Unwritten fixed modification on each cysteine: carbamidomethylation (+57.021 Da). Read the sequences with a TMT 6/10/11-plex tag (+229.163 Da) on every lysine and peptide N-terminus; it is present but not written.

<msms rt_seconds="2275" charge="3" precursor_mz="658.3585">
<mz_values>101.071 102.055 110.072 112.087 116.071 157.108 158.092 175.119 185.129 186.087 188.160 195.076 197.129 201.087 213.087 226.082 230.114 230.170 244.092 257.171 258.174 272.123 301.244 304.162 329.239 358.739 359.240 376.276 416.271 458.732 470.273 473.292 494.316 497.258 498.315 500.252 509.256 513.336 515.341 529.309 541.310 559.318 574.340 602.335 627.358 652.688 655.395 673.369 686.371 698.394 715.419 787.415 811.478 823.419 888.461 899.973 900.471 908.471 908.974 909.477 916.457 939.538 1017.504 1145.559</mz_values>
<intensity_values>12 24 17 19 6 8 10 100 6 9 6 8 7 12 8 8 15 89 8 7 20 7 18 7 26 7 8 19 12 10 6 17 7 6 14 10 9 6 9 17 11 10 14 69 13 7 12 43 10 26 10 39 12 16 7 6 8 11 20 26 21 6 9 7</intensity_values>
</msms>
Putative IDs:
- VSGEANETQIAEALRR 0.99
Mods: only the fixed ones
Calculated mass: 1972.0541 Da
Precursor error: -0.2 ppm
Share of listed intensity explained: 75%
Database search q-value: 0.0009
Protein: Protein zyg-11 homolog B (Zyg11b, Q3UFS0)
Protein's organism: Mus musculus
Peaks accounted for: imm. Q (101.071); imm. E (102.055); imm. R-NH3 (112.087); y1-H2O (157.108); y1-NH3 (158.092); y1 (175.119); internal-IA (185.129); internal-AN (186.087); internal-EA (201.087); internal-NE-H2O (226.082); internal-TQ (230.114); whole tag (230.170); internal-NE (244.092); y4²⁺ (258.174); internal-AEA (272.123); a1 (301.244); b1 (329.239); b2 (416.271); y8-NH3²⁺ (470.273); b3 (473.292); y4-NH3 (498.315); y4 (515.341); y9²⁺ (529.309); a4 (574.340); b4 (602.335); y5-NH3 (627.358); precursor-NH3³⁺ (652.688); b5 (673.369); y12²⁺ (686.371); y6-NH3 (698.394); y6 (715.419); b6 (787.415); y7-NH3 (811.478); a7 (888.461); b15²⁺ (899.973); b15²⁺+i (900.471); b7 (916.457); y8-NH3 (939.538); b8 (1017.504); b9 (1145.559)

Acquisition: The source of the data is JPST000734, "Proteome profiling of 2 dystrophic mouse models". The sample was obtained from Mus musculus. Conditions of this sample: strain: C57BL/6 background; material: tibialis anterior muscle; health: mixed: healthy and Duchenne muscular dystrophy models; multiplexed genotypes: wild type, mdx, mdx52 (3 mice each); fraction: IEF fraction 68. Digestion protease: trypsin. Mass spectrometer: Q Exactive. Fragmentation method: HCD.